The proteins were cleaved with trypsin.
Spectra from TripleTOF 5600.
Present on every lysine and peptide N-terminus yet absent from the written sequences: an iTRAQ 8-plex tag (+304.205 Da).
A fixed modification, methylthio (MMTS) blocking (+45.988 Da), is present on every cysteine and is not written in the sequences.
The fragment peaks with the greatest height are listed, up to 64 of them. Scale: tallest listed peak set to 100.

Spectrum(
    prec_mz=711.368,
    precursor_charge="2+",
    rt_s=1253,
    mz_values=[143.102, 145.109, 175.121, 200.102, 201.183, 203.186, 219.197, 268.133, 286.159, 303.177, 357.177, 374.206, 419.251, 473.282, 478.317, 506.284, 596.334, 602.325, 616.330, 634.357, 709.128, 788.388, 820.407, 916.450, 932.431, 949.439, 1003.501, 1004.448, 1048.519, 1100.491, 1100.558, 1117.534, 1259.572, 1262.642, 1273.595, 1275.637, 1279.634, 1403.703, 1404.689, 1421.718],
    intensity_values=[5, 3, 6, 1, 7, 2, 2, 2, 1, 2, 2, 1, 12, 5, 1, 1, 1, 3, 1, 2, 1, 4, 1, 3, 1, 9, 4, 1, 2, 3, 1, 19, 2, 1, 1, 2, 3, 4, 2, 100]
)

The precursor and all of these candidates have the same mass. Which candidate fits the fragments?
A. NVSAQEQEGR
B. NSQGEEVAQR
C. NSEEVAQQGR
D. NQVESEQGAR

B, NSQGEEVAQR. Match counts for b and y ions: 2 for A, 11 for B, 4 for C and 3 for D.

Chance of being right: 0.99
Peak assignments: 175.121 = y1 +R; 303.177 = y2 +Q; 473.282 = y4 +VA; 602.325 = y5 +E; 788.388 = y7 +GE; 916.450 = y8 +Q; 419.251 = b1 +N; 506.284 = b2 +S; 820.407 = b5 +QGE; 949.439 = b6 +E; 1048.519 = b7 +V; 357.177 = y6-H2O^2+; 616.330 = b3-H2O; 932.431 = b6-NH3; 1421.718 = prec